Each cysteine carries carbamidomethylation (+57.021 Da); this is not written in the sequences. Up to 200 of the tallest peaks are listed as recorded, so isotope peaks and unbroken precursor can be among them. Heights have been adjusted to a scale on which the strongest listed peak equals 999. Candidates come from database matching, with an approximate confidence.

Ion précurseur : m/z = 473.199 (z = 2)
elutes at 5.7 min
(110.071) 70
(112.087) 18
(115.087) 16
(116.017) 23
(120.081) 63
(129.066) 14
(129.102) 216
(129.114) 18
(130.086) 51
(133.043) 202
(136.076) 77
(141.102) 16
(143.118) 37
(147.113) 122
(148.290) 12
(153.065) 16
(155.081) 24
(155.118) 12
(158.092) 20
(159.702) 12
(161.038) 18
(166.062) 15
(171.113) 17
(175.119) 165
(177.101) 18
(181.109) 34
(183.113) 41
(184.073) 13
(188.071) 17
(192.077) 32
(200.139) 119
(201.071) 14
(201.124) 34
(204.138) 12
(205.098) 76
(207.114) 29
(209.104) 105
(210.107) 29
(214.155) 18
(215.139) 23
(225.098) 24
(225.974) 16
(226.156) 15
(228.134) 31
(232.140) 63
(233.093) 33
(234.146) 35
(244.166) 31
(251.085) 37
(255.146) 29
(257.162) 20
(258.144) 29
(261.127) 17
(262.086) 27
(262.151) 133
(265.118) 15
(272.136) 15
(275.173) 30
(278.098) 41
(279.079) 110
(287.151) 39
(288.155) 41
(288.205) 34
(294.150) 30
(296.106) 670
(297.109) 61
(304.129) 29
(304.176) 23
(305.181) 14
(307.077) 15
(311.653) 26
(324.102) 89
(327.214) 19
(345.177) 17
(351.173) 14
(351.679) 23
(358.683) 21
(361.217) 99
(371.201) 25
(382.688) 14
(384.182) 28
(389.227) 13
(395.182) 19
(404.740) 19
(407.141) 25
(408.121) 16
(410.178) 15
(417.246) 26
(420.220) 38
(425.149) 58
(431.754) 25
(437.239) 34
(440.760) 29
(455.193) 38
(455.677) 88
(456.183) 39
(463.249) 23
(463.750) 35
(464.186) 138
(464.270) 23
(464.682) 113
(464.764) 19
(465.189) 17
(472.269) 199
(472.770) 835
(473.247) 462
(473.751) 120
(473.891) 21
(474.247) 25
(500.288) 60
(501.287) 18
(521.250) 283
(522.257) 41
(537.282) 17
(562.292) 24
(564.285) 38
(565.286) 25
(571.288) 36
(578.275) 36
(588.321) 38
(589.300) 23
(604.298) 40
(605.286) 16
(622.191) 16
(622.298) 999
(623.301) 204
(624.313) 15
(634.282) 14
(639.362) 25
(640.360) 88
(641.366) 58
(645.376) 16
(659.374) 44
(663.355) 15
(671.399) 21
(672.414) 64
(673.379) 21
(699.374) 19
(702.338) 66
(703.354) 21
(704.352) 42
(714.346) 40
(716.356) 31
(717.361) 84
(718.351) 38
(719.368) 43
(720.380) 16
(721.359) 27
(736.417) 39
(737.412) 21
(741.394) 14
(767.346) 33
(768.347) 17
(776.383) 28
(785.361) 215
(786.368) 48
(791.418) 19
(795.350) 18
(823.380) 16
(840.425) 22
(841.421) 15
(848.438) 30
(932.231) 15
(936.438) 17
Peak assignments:
imm R-NH3	112.087
imm R	129.114
a1	133.043
imm Y	136.076
y1-NH3	158.092
y1	175.119
y4++	261.127
int TC	262.086
y2	262.151
int YT	265.118
a2	296.106
a2 iso1	297.109
y5++	311.653
b2	324.102
y3	361.217
y6-H2O++	384.182
b3-H2O	407.141
b3	425.149
p-NH3++	464.682
y4	521.250
y4 iso1	522.257
y5	622.298
y5 iso1	623.301
y6-H2O	767.346
y6-H2O iso1	768.347
y6	785.361
y6 iso1	786.368
Hits:
* CYTCVSR: 99%
Calculated mass: 944.3844 Da
Share of listed intensity explained: 38%
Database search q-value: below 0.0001
Residues whose order the peaks leave open: none

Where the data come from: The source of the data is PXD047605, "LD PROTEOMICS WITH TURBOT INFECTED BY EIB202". In terms of species, the sample is from Scophthalmus maximus. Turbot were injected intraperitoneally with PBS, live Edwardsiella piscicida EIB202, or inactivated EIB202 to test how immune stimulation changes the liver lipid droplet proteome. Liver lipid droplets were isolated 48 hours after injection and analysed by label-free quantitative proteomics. Sample details: material: liver lipid droplets; time: 48 hours post-injection; treatment: PBS injection (control). Enzymatic digestion was performed using trypsin. Acquired on Q Exactive HF with HCD.